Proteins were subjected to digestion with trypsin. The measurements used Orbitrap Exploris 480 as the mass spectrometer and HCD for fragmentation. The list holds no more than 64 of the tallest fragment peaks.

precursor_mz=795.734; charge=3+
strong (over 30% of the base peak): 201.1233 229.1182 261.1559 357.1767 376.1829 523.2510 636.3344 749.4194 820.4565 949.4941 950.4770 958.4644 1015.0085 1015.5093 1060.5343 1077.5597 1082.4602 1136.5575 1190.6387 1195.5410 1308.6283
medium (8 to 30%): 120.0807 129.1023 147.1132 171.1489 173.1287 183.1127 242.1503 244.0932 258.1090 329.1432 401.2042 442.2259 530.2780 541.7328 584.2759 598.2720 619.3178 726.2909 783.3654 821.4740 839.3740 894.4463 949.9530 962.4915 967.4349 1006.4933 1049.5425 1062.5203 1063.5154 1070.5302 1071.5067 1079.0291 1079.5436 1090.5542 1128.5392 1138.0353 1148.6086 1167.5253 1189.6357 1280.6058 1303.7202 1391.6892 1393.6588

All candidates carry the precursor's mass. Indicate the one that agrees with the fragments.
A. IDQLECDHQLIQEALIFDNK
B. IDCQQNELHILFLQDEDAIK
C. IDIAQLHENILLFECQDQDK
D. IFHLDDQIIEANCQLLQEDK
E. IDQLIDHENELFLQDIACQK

A
How many b and y ions match? 23 for A, 5 for B, 5 for C, 4 for D and 7 for E.

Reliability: 99%
Fragment ions:
147.1132: y(1)
261.1559: y(2)
376.1829: y(3)
523.2510: y(4)
636.3344: y(5)
749.4194: y(6)
820.4565: y(7)
949.4941: y(8)
1077.5597: y(9)
1190.6387: y(10)
1303.7202: y(11)
958.4644: y(16) 2+
1015.0085: y(17) 2+
1079.0291: y(18) 2+
1136.5575: y(19) 2+
229.1182: b(2)
357.1767: b(3)
1082.4602: b(9)
541.7328: b(9) 2+
1195.5410: b(10)
598.2720: b(10) 2+
1308.6283: b(11)
783.3654: b(13) 2+
129.1023: y(1)-H2O
1060.5343: y(9)-NH3
530.2780: y(9)-H2O 2+
949.9530: y(16)-NH3 2+
1006.4933: y(17)-NH3 2+
1070.5302: y(18)-NH3 2+
201.1233: a(2)
242.1503: int. QL
244.0932: int. DQ
258.1090: int. QE
329.1432: int. QEA
120.0807: Imm-F
1015.5093: y(17) 2+ isotope